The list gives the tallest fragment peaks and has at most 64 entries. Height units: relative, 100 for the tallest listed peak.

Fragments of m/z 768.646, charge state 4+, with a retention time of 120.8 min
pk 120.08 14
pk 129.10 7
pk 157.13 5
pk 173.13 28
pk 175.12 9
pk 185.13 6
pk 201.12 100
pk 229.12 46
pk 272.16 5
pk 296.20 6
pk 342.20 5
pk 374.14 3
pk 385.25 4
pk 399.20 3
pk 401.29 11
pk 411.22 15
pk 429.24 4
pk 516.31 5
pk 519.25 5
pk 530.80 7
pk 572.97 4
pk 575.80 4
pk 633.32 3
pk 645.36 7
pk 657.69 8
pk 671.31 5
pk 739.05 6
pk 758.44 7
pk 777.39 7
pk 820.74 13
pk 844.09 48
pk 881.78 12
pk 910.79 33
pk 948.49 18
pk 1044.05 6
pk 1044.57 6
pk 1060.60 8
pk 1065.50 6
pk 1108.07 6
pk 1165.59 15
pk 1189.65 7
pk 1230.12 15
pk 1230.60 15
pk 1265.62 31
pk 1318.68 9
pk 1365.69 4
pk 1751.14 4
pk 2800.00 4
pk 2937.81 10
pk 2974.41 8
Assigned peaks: y1 = 175.12, y3 = 401.29, y4 = 516.31, y5 = 645.36, y6 = 758.44, y9 = 1060.60, y9++ = 530.80, y10 = 1189.65, y11 = 1318.68, y16+++ = 657.69, y18++ = 1108.07, y18+++ = 739.05, y19++ = 1165.59, y19+++ = 777.39, y20++ = 1230.12, y21++ = 1265.62, y21+++ = 844.09, y22+++ = 881.78, y23++ = 1365.69, y23+++ = 910.79, y24+++ = 948.49, b2 = 229.12, b3 = 342.20, b4 = 429.24, b4-H2O = 411.22, a2 = 201.12, internal IA-CO = 157.13, internal IA = 185.13, internal SIA = 272.16, internal ISIA = 385.25, immonium F = 120.08
Top candidate: DIISIAEDEDLRVHFEESSKLEDLLR
Confidence: confident
Other candidates: none
PTMs: none; Molecular formula: C133H215N35O48; Intensity explained: 77%; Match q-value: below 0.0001; Organism: Homo sapiens; Order not fixed by the main ion series: D1-I2, E9-D10, L11-F15, S18-K20

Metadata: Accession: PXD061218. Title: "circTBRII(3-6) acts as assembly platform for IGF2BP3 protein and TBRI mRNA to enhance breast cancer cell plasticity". Taxonomy: Homo sapiens. Peptides were produced with trypsin as the protease. The fragmentation method was HCD, and the measurements were made on Orbitrap Exploris 480.